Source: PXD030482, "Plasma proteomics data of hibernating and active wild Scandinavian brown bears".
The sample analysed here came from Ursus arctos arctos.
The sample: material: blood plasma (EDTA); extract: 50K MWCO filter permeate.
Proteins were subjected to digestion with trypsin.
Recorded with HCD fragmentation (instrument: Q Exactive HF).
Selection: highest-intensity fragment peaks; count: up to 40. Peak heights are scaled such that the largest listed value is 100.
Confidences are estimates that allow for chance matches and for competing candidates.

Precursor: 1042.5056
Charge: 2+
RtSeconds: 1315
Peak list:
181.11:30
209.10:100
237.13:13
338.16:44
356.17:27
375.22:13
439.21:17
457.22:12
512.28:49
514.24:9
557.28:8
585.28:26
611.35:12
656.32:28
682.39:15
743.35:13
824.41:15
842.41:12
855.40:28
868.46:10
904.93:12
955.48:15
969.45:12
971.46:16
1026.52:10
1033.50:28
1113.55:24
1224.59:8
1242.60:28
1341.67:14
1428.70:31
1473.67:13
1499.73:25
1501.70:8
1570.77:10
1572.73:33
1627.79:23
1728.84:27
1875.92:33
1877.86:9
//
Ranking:
1) HAFTGAASVESASGEAVHVEK (99%)
Modifications: none
Explained intensity: 98%
Bond coverage: 18 of 20
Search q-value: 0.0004
Measured neutral mass: 2082.997 Da
Order not fixed by the main ion series: H1-A2, G14-E15
Fragment matches: 181.11 [a2] | 209.10 [b2] | 237.13 [int. VH] | 338.16 [b3-H2O] | 356.17 [b3] | 375.22 [y3] | 439.21 [b4-H2O] | 457.22 [b4] | 512.28 [y4] | 514.24 [b5] | 557.28 [y11++] | 585.28 [b6] | 611.35 [y5] | 656.32 [b7] | 682.39 [y6] | 743.35 [b8] | 824.41 [b9-H2O] | 842.41 [b9] | 855.40 [b18++] | 868.46 [y8] | 904.93 [b19++] | 955.48 [y9] | 969.45 [b20++] | 971.46 [b10] | 1026.52 [y10] | 1033.50 [precursor-H2O++] | 1113.55 [y11] | 1224.59 [y12-H2O] | 1242.60 [y12] | 1341.67 [y13] | 1428.70 [y14] | 1473.67 [b16] | 1499.73 [y15] | 1570.77 [y16] | 1572.73 [b17] | 1627.79 [y17] | 1728.84 [y18] | 1875.92 [y19]